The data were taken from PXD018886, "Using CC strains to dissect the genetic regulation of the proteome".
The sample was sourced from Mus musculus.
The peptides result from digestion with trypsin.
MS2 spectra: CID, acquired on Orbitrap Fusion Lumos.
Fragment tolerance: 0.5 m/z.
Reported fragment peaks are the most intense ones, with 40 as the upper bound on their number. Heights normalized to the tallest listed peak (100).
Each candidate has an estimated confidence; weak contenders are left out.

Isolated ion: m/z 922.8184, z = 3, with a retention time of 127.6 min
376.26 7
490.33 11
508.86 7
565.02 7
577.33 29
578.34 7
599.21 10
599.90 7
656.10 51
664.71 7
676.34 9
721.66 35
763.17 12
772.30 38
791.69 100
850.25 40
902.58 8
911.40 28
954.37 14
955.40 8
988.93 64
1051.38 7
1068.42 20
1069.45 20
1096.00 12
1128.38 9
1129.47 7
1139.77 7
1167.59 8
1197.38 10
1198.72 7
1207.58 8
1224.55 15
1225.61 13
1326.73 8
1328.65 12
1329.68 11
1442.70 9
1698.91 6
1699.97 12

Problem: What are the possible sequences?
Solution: [TMT6plex]-C[Carbamidomethyl]PQGDDILSILTGVNYDVSNK[TMT6plex] [99%]

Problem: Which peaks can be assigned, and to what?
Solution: 376.26 (y1), 490.33 (y2), 565.02 (b8^2), 577.33 (y3), 578.34 (y3 isotope), 656.10 (b10-18^2), 664.71 (b10^2), 676.34 (y4), 721.66 (b11^2), 763.17 (b12-18^2), 772.30 (b12^2), 791.69 (y5 or b13-18^2), 850.25 (b14^2), 902.58 (b6), 954.37 (y6), 955.40 (y6 isotope), 988.93 (b16^2), 1051.38 (y7-17), 1068.42 (y7), 1096.00 (b18^2), 1128.38 (b8), 1129.47 (b8 isotope), 1167.59 (y8), 1197.38 (b9-18), 1207.58 (y9-17), 1224.55 (y9), 1225.61 (y9 isotope), 1328.65 (b10), 1329.68 (b10 isotope), 1698.91 (b14)

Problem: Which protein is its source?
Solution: Caspase-8 (Casp8, O89110), residues 435 to 455.